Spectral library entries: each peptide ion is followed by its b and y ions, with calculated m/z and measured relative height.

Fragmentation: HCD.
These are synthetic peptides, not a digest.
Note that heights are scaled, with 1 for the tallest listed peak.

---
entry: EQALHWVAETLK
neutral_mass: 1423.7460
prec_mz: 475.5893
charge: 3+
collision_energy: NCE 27
mass_to_charge: [147.113,258.108,260.197,281.166,361.245,490.287,492.269,548.811,561.324,579.289,584.330,648.359,660.393,846.472,983.531]
ab: [0.077,0.026,0.038,0.035,0.112,0.153,0.539,0.283,0.675,0.025,1.000,0.025,0.167,0.201,0.022]
ion: ["y1","b2","y2","y5^2+","y3","y4","y8^2+","y9^2+","y5","b5","y10^2+","y11^2+","y6","y7","y8"]

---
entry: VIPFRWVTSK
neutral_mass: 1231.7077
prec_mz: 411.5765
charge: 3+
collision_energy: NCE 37
mass_to_charge: [147.113,213.160,234.145,335.193,388.724,434.261,462.259,510.785,620.340,776.441,923.510,1020.562]
ab: [1.000,0.386,0.932,0.502,0.052,0.082,0.322,0.421,0.089,0.180,0.363,0.033]
ion: ["y1","b2","y2","y3","y6^2+","y4","y7^2+","y8^2+","y5","y6","y7","y8"]

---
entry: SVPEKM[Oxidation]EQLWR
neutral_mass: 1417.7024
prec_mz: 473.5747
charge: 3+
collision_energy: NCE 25
mass_to_charge: [175.119,187.108,284.160,361.198,474.282,503.761,568.282,602.341,616.808,731.383,878.419,1006.514,1058.519,1135.556]
ab: [0.023,0.136,0.002,0.029,0.036,0.077,0.060,0.016,1.000,0.013,0.020,0.016,0.004,0.003]
ion: ["y1","b2","b3","y2","y3","y7^2+","y8^2+","y4","y9^2+","y5","y6","y7","b9","y8"]

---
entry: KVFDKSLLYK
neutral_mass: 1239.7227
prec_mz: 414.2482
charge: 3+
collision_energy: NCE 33
mass_to_charge: [147.113,228.171,310.176,375.239,376.239,423.260,433.753,490.266,507.287,536.344,556.821,618.361,623.376,705.393,751.471,866.498,1013.567]
ab: [0.669,0.044,1.000,0.046,0.058,0.500,0.067,0.165,0.300,0.261,0.062,0.109,0.430,0.050,0.200,0.291,0.124]
ion: ["y1","b2","y2","b3","y6^2+","y3","y7^2+","b4","y8^2+","y4","y9^2+","b5","y5","b6","y6","y7","y8"]

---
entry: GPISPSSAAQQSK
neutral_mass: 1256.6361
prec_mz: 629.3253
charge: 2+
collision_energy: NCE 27
mass_to_charge: [147.113,155.081,234.145,268.166,355.198,362.203,452.230,495.746,561.299,600.815,626.314,719.368,806.400,903.453,990.485,1024.506,1103.569]
ab: [0.089,0.430,0.069,0.242,0.582,0.032,0.206,0.214,0.042,0.109,0.048,0.066,0.112,1.000,0.655,0.093,0.103]
ion: ["y1","b2","y2","b3","b4","y3","y9^2+","y10^2+","y5","y12^2+","b7","y7","y8","y9","y10","b11","y11"]